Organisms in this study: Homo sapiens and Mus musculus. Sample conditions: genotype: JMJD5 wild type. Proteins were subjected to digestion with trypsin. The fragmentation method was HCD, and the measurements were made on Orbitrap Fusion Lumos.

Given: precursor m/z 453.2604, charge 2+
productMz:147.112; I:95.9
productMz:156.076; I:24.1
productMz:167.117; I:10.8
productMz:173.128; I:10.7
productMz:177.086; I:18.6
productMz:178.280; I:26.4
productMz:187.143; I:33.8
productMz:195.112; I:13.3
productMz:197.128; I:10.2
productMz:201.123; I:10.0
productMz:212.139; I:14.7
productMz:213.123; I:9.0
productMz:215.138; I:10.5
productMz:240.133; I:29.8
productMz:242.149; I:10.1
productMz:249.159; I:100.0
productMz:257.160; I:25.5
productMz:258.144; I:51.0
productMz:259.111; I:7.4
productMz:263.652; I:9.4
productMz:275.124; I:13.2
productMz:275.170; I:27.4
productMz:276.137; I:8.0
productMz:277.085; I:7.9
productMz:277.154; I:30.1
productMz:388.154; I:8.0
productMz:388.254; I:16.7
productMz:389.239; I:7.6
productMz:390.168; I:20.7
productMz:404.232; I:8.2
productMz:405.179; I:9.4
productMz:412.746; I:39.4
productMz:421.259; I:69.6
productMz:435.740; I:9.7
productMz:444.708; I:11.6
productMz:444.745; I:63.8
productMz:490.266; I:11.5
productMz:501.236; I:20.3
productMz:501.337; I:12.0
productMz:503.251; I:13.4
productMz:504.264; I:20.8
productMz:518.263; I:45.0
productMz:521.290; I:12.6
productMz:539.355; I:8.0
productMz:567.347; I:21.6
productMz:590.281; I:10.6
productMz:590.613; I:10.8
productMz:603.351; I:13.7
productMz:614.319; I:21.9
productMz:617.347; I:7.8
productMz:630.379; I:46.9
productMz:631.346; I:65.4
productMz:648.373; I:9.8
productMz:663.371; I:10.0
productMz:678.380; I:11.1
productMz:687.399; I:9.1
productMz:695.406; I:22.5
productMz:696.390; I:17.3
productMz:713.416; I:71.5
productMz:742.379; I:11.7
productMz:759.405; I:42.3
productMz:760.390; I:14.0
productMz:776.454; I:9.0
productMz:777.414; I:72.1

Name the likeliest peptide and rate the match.
KM[+15.9949]ELLQK - confident, 99%

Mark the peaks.
147.112 -> y1; 275.170 -> y2; 388.254 -> y3; 501.337 -> y4; 630.379 -> y5; 777.414 -> y6; 276.137 -> b2; 405.179 -> b3; 518.263 -> b4; 631.346 -> b5; 759.405 -> b6; 257.160 -> y2-H2O; 258.144 -> y2-NH3; 713.416 -> y6-CH4SO; 760.390 -> y6-NH3; 212.139 -> b2-CH4SO; 259.111 -> b2-NH3; 388.154 -> b3-NH3; 501.236 -> b4-NH3; 567.347 -> b5-CH4SO; 614.319 -> b5-NH3; 695.406 -> b6-CH4SO; 742.379 -> b6-NH3; 490.266 -> a4; 603.351 -> a5; 421.259 -> p-CH4SO 2+; 444.745 -> p-NH3 2+; 242.149 -> int. LQ; 277.085 -> int. M[+15.9949]E; 390.168 -> int. M[+15.9949]EL; 503.251 -> int. M[+15.9949]ELL